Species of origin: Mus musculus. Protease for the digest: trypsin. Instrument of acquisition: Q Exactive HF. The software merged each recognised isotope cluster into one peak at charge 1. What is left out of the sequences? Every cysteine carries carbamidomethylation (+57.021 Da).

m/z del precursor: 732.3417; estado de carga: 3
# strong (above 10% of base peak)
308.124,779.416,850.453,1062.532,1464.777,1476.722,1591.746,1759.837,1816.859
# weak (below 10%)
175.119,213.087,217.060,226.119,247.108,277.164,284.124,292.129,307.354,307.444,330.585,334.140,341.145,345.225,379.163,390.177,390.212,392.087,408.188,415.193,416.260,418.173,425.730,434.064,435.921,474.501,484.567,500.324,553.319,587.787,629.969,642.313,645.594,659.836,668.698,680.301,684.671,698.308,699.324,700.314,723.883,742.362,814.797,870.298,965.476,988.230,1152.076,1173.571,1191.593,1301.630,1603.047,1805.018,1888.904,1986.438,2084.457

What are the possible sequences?
SGYAGPADGTQQPDAPEHAVAR
Assignment confidence: 0.99
Could also be: nothing close

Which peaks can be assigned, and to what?
* 175.119 = y1
* 213.087 = int PD
* 226.119 = int QP
* 277.164 = y5++
* 284.124 = int PAD
* 292.129 = int GYA
* 308.124 = b3
* 341.145 = int QPD
* 345.225 = y3
* 379.163 = b4
* 390.212 = y7++
* 415.193 = int GTQQ
* 416.260 = y4
* 418.173 = b5-H2O
* 425.730 = y8++
* 553.319 = y5
* 629.969 = y19+++
* 779.416 = y7
* 850.453 = y8
* 965.476 = y9
* 1062.532 = y10
* 1173.571 = y11-NH3
* 1301.630 = y12-NH3
* 1476.722 = y14
* 1591.746 = y15
* 1759.837 = y17
* 1816.859 = y18